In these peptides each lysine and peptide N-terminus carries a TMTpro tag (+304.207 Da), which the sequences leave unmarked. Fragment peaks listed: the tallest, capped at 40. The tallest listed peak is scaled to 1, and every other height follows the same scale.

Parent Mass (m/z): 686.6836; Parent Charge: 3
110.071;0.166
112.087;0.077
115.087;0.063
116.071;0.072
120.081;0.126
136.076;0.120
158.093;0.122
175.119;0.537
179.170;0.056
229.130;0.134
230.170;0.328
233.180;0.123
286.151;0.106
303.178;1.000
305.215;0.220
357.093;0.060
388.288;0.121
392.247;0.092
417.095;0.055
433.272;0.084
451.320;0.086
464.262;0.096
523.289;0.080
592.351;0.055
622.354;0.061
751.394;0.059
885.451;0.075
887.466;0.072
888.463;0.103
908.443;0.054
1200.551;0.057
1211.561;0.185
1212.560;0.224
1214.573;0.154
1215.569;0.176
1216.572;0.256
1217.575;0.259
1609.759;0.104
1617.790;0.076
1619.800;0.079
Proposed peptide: SMVEKM(ox)M(ox)YDQR
Probability correct: 99%
Molecular formula: C74[13C]14H146N18[15N]4O27S3 | Theoretical neutral mass: 2057.0241 Da | Explained intensity: 42% | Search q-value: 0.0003
Fragment ions:
112.09,immonium R-NH3
136.08,immonium Y
158.09,y1-NH3+
175.12,y1+
286.15,y2-NH3+
303.18,y2+
305.22,whole tag
392.25,b1+
523.29,b2+
592.35,b5++
622.35,b3+
751.39,b4+

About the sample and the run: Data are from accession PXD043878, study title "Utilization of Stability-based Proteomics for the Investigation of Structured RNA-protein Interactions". The biological source of the sample is Homo sapiens. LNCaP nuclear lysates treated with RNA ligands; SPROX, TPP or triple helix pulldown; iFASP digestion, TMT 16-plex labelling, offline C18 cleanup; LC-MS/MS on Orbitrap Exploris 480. The protease used was trypsin. The spectra come from Orbitrap Exploris 480, and fragmentation was by HCD.